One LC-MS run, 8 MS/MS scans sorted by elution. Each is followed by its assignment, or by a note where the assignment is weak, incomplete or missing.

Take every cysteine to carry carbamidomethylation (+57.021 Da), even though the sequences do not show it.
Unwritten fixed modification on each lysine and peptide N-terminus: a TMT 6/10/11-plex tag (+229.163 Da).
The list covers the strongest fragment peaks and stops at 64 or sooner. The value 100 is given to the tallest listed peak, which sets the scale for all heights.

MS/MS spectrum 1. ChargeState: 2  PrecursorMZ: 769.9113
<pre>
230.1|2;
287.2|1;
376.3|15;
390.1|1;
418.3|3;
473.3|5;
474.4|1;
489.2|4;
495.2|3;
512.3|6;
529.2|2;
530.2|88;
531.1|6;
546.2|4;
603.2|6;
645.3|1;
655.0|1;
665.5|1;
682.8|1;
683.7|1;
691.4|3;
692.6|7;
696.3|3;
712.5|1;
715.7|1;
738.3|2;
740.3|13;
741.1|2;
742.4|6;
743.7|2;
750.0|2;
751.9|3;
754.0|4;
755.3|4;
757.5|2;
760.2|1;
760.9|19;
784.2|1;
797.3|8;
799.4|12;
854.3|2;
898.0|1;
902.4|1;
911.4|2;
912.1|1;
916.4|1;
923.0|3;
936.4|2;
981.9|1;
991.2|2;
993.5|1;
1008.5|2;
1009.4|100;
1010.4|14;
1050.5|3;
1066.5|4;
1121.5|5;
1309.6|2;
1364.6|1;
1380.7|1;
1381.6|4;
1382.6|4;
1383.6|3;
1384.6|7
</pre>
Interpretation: GMAGGHGPDGPK
Conf.: very high, 99%
Chemical formula: C60[13C]8H109N17[15N]2O19S
Calculated monoisotopic mass: 1537.8077 Da
Bonds covered: 10 of 11
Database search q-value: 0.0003
Neutral mass: 1537.808 Da
Ions assigned: 376.3: y1 | 418.3: b2 | 473.3: y2 | 474.4: y2 isotope | 489.2: b3 | 512.3: y3-H2O | 530.2: y3 | 531.1: y3 isotope | 546.2: b4 | 603.2: b5 | 645.3: y4 | 740.3: b6 | 741.1: b6 isotope | 742.4: y5 | 760.9: precursor-H2O++ | 797.3: b7 | 799.4: y6 | 936.4: y7 | 1009.4: b9 | 1010.4: b9 isotope | 1050.5: y9 | 1066.5: b10 | 1121.5: y10

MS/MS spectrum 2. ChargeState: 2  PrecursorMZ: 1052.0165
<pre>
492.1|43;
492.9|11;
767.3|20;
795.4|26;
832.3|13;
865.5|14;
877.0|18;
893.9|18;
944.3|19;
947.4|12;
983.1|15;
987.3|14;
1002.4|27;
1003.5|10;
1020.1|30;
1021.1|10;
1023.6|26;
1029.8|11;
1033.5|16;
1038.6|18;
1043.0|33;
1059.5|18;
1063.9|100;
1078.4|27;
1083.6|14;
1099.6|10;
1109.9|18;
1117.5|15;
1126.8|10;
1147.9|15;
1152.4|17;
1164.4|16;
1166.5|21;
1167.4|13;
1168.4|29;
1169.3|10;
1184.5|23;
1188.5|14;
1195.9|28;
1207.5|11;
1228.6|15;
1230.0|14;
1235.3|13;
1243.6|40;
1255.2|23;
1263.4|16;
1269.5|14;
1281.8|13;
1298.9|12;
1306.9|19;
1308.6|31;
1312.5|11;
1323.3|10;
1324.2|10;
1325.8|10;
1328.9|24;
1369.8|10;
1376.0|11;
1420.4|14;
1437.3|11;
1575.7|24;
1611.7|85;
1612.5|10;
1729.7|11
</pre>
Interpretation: SGPGPGLGSGSTSGPADSVMR
Conf.: very high, 99%
Chemical formula: C83[13C]4H144N25[15N]O32S
Calculated monoisotopic mass: 2102.0265 Da
Bonds covered: 9 of 20
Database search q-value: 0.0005
Neutral mass: 2102.018 Da
Ions assigned: 492.1: y4 | 767.3: a7 | 795.4: b7 | 832.3: y8 | 865.5: y19++ | 893.9: y20++ | 1002.4: y10-H2O | 1003.5: y10-H2O isotope | 1020.1: y10 | 1021.1: y10 isotope | 1043.0: precursor-H2O++ | 1083.6: b11 | 1164.4: y12 | 1166.5: b12-H2O | 1167.4: b12-H2O isotope | 1184.5: b12 | 1308.6: y14 | 1575.7: y17 | 1611.7: b17 | 1612.5: b17 isotope | 1729.7: y19

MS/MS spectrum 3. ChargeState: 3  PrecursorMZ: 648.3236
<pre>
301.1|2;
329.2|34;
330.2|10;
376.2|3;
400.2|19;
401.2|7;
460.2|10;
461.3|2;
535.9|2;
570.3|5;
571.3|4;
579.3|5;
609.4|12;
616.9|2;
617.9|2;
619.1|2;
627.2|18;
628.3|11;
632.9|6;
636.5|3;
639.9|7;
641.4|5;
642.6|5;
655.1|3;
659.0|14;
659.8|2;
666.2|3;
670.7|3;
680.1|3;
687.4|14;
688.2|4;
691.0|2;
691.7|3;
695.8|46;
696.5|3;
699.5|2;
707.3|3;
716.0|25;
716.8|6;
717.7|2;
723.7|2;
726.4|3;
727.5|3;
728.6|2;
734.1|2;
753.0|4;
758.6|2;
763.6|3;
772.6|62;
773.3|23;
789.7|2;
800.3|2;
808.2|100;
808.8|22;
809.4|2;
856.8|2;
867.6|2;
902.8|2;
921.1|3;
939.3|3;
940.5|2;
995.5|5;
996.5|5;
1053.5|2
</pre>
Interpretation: SYVSSGEMM[Oxidation]VGGLAPGR
Conf.: moderate, 80%
Other possibilities: SYVSSGEM[Oxidation]MVGGLAPGR (very low, 10%)
Same sequence; the site is what is uncertain.
Neutral mass: 1941.949 Da
Ions assigned (first sequence): 329.2: y3 | 400.2: y4 | 401.2: y4 isotope | 570.3: y6 | 579.3: b3 | 609.4: b9++ | 627.2: y7 | 659.0: b10++ | 687.4: b11++ | 716.0: b12++ | 726.4: y8 | 772.6: b13++ | 808.2: b14++

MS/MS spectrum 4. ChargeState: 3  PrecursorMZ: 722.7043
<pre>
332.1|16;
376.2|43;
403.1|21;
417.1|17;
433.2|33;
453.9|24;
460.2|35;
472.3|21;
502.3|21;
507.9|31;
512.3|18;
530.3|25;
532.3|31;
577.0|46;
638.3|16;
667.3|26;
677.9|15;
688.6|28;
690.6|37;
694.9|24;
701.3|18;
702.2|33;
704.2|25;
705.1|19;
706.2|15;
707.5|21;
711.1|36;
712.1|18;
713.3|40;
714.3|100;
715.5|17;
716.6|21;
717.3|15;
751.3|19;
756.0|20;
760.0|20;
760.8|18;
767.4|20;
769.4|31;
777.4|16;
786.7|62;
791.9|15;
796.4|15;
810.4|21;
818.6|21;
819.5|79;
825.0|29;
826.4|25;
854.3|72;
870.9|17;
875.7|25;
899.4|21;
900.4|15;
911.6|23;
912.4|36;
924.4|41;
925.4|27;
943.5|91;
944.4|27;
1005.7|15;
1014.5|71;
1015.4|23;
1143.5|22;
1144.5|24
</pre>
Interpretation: IQNQWDEVQEHLQNR
Conf.: very high, 99%
Chemical formula: C90[13C]4H145N28[15N]O30
Calculated monoisotopic mass: 2165.0817 Da
Bonds covered: 10 of 14
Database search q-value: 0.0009
Neutral mass: 2165.091 Da
Ions assigned: 417.1: y3 | 512.3: y8++ or y4-H2O | 530.3: y4 | 577.0: y9++ | 667.3: y5 | 713.3: b4 | 796.4: y6 | 875.7: b12++ | 899.4: b5 | 900.4: b5 isotope | 912.4: y14++ | 924.4: y7 | 925.4: y7 isotope | 1014.5: b6 | 1015.4: b6 isotope | 1143.5: b7

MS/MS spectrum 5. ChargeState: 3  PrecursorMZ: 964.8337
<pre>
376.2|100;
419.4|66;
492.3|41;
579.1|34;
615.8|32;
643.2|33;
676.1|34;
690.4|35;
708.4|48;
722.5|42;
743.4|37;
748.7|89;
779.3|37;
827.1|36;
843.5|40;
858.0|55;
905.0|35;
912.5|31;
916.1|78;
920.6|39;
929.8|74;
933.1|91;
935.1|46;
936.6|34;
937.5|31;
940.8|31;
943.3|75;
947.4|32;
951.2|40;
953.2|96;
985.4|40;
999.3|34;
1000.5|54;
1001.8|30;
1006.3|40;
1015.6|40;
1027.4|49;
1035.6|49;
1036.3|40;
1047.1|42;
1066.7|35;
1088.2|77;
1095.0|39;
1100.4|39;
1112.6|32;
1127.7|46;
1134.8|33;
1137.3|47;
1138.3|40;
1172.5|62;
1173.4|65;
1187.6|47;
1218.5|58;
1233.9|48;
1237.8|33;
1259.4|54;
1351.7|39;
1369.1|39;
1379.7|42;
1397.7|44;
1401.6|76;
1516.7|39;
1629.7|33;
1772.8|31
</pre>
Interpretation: DHIIEVVGSSMPLIGDHQDEDK
Conf.: very high, 99%
Chemical formula: C119[13C]8H204N30[15N]2O42S
Calculated monoisotopic mass: 2891.4741 Da
Bonds covered: 10 of 21
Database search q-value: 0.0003
Neutral mass: 2891.479 Da
Ions assigned: 376.2: y1 | 419.4: b5++ | 690.4: b4-H2O or b11-H2O++ | 708.4: b4 | 748.7: y11++ | 929.8: y15++ | 936.6: b6 | 947.4: b16++ | 1000.5: y6 | 1015.6: b17++ | 1035.6: b7 | 1137.3: b19++ | 1172.5: y8 | 1259.4: b21++ | 1397.7: b11

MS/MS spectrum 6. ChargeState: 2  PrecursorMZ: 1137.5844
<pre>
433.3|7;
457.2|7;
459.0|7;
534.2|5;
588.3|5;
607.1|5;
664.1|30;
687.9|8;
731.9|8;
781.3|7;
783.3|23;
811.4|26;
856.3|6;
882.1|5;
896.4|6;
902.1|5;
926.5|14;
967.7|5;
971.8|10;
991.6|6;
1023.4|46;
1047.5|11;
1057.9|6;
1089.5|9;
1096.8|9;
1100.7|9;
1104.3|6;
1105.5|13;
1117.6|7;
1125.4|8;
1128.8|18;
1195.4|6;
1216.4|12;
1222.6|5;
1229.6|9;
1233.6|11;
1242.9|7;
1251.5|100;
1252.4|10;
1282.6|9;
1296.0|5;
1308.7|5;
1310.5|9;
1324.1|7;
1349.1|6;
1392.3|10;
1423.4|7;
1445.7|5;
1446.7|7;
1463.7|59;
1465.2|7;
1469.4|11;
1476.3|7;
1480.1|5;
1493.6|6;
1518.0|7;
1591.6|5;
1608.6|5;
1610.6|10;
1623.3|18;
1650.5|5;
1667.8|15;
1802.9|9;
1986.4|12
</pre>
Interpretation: EFTGFPDPYTELNTGK
Conf.: high, 90%
Chemical formula: C99[13C]8H158N20[15N]2O32
Calculated monoisotopic mass: 2273.1622 Da
Bonds covered: 7 of 15
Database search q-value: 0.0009
Neutral mass: 2273.154 Da
Ions assigned: 433.3: y2 | 534.2: y3 | 607.1: b3 | 664.1: b4 | 783.3: a5 | 811.4: b5 | 991.6: y7 | 1023.4: b7 | 1128.8: precursor-H2O++ | 1233.6: y9-H2O | 1251.5: y9 | 1252.4: y9 isotope | 1445.7: y11-H2O | 1446.7: y11-NH3 | 1463.7: y11 | 1608.6: b12-H2O | 1610.6: y12 | 1667.8: y13

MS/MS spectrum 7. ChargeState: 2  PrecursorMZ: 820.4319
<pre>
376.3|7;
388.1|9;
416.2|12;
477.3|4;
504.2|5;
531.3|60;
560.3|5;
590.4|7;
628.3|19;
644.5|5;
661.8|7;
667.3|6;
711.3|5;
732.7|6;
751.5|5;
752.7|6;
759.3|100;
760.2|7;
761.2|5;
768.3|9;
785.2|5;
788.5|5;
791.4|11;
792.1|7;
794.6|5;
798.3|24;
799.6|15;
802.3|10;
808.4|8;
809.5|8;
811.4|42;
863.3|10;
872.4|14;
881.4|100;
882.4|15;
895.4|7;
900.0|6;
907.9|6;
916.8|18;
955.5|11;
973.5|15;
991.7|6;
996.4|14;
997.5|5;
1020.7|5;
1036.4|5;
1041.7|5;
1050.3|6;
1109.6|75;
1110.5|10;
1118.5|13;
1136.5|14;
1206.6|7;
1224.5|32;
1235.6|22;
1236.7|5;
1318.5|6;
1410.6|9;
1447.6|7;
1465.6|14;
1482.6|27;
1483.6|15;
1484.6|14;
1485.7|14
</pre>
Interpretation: WDLDLTYVTER
Conf.: very high, 99%
Chemical formula: C72[13C]4H115N16[15N]O23
Calculated monoisotopic mass: 1638.8456 Da
Bonds covered: 9 of 10
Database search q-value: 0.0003
Neutral mass: 1638.849 Da
Ions assigned: 388.1: y3-NH3 or a1 | 416.2: b1 | 504.2: y4 | 531.3: b2 | 667.3: y5 | 759.3: b4 | 760.2: b4 isotope | 768.3: y6 | 811.4: precursor-H2O++ | 863.3: y7-H2O | 872.4: b5 | 881.4: y7 | 882.4: y7 isotope | 955.5: b6-H2O | 973.5: b6 | 996.4: y8 | 997.5: y8 isotope | 1109.6: y9 | 1110.5: y9 isotope | 1118.5: b7-H2O | 1136.5: b7 | 1206.6: y10-H2O | 1224.5: y10 | 1235.6: b8 | 1236.7: b8 isotope | 1447.6: b10-H2O | 1465.6: b10

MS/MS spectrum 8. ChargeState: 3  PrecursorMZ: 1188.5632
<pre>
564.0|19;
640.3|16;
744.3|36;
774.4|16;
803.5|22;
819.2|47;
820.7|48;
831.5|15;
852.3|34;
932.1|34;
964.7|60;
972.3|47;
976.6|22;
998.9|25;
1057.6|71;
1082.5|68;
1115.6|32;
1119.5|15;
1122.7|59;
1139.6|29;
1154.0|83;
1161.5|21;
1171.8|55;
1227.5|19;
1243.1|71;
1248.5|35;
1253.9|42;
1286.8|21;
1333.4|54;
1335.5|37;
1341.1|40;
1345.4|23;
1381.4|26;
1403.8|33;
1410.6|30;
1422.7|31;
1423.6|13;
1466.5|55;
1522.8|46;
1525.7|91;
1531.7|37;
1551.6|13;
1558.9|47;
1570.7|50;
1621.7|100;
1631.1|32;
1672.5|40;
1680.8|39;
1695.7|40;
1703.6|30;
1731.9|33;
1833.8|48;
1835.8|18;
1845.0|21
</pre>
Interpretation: LCLQSPENDHCFPDAQSAADYLGALSAVER
Conf.: very high, 99%
Chemical formula: C149[13C]4H236N41[15N]O52S2
Calculated monoisotopic mass: 3562.6660 Da
Bonds covered: 12 of 29
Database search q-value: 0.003
Neutral mass: 3562.668 Da
Ions assigned: 744.3: b4 | 803.5: a5 | 831.5: b5 | 998.9: b15-NH3++ or b15-H2O++ | 1057.6: b7 | 1139.6: y21++ | 1253.9: y23++ | 1286.8: b9 | 1335.5: y13 | 1381.4: b22++ | 1410.6: y26++ or b23++ | 1422.7: y14 | 1531.7: y28++ | 1621.7: y16 | 1631.1: b28++ | 1695.7: b29++ | 1833.8: y18

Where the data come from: Material from Homo sapiens was analysed. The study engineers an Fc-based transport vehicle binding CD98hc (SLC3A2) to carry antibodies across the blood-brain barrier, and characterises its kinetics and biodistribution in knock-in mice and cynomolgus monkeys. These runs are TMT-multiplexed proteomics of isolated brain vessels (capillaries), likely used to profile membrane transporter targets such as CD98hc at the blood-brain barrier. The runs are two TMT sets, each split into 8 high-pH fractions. Protease used: trypsin. Spectra were acquired by CID fragmentation; the instrument was Orbitrap Fusion. Expect fragment mass errors of up to 0.5 m/z.